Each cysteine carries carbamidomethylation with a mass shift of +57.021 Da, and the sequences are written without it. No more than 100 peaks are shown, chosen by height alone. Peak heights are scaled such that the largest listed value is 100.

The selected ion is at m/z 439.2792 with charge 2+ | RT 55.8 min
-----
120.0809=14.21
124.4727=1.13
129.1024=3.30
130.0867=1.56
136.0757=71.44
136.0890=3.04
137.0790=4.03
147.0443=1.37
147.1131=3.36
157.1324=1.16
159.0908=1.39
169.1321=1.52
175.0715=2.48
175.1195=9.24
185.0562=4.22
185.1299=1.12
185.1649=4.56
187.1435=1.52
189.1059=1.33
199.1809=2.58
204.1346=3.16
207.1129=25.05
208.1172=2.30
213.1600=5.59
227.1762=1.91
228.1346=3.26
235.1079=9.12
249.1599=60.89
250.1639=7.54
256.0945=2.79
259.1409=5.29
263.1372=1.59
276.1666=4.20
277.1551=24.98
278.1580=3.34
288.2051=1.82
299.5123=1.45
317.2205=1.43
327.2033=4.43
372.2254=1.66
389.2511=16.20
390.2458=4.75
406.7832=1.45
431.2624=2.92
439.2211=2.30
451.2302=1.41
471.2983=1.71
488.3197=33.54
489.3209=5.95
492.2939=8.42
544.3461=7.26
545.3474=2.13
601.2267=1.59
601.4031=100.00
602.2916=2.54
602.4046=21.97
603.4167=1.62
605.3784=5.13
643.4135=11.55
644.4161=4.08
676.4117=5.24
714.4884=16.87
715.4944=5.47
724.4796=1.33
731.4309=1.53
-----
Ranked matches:
* YLLVLTR [99%]
Modifications: none
Calculated mass: 876.5433 Da
Bond coverage: 6 of 6
Source protein: E3 ubiquitin-protein ligase RNF213 (Rnf213, E9Q555)
Residues: 3001-3007
Organism: Mus musculus
Residues whose order the peaks leave open: none
Peak annotations: y1+ = 175.1195 | y2+ = 276.1666 | y3+ = 389.2511 | y4+ = 488.3197 | y5+ = 601.4031 | y6+ = 714.4884 | b2+ = 277.1551 | b3-H2O+ = 372.2254 | b4-H2O+ = 471.2983 | a2+ = 249.1599 | int(LV-CO) = 185.1649 | int(LL-CO) = 199.1809 | int(LV) = 213.1600 | int(LL) = 227.1762 | Y immonium = 136.0757 | Y immonium M+1 = 137.0790 | a2+ M+1 = 250.1639 | b2+ M+1 = 278.1580 | y4+ M+1 = 489.3209 | y5+ M+1 = 602.4046 | y6+ M+1 = 715.4944
Likely also present: SFVLNLGK, charge 2, m/z 439.26; its peaks: y1+ = 147.1131 | y2+ = 204.1346 | b2+ = 235.1079 | y3+ = 317.2205 | y4+ = 431.2624 | y5+ = 544.3461 | y6+ = 643.4135

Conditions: Sample from Mus musculus. Experimental condition: material: primary myoblasts; genotype: floxed control (Tnf flox); time: 2 days differentiation; extract: nuclear protein fraction. The digestion used trypsin. Note that the data were acquired on Orbitrap Exploris 480 with HCD fragmentation.